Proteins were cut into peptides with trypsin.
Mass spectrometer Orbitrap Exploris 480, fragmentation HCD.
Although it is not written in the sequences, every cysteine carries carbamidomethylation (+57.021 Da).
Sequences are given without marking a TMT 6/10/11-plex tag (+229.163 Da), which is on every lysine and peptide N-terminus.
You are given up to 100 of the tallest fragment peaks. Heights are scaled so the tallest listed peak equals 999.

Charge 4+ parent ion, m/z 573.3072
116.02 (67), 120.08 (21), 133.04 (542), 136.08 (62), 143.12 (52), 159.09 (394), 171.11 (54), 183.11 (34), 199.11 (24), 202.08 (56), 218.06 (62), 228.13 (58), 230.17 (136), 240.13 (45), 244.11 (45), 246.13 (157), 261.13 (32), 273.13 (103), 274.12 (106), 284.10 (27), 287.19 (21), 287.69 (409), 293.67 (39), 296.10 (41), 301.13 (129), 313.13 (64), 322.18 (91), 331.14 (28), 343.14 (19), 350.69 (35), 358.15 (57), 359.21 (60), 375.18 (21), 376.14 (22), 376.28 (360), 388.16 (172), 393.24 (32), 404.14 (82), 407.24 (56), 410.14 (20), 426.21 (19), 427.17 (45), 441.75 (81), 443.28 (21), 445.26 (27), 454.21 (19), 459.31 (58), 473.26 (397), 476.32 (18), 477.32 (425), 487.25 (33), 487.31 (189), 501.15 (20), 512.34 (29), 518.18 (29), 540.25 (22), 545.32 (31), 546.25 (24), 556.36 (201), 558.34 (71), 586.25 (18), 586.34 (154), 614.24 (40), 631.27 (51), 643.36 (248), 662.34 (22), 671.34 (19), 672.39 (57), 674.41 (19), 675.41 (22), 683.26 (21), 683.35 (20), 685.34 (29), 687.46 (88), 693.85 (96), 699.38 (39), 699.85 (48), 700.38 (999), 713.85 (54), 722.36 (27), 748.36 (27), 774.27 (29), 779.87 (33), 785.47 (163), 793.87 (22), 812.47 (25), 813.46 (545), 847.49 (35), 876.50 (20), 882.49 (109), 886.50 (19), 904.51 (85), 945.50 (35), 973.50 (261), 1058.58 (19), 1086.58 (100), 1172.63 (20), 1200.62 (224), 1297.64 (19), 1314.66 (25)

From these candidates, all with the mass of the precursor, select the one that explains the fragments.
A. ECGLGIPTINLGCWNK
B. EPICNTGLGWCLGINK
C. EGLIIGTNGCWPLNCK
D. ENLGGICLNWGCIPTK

D
Matched b and y fragment ions: 3 for A, 2 for B, 2 for C and 15 for D.

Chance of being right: 0.99
Identified fragments: 700.38 [b5]; 813.46 [b6]; 133.04 [Imm-C(cam)]; 477.32 [y2]; 287.69 [y3++]; 473.26 [b2]; 159.09 [Imm-W]; 376.28 [y1]; 973.50 [b7]; 643.36 [b4]; 1200.62 [b9]; 556.36 [y3-H2O]; 388.16 [internal CLN]; 785.47 [a6]; 246.13 [internal IC-CO]; 586.34 [b3]; 230.17 [whole tag]; 301.13 [internal NW]; 274.12 [internal IC]; 273.13 [internal NW-CO]; 1086.58 [b8]; 687.46 [y4]; 904.51 [y6]; 404.14 [internal WGC]; 558.34 [a3]; 218.06 [internal GC]; 359.21 [b1]; 459.31 [y2-H2O]; 228.13 [internal NL]; 358.15 [internal NWG]; 672.39 [a5]; 171.11 [internal LG]; 143.12 [internal LG-CO]; 244.11 [internal WG]; 945.50 [a7]; 847.49 [y5]; 518.18 [internal NWGC]; 331.14 [internal GIC]; 445.26 [a2]; 199.11 [internal PT]; 1172.63 [a9]; 683.35 [b5-NH3]; 1058.58 [a8]; 886.50 [y6-H2O]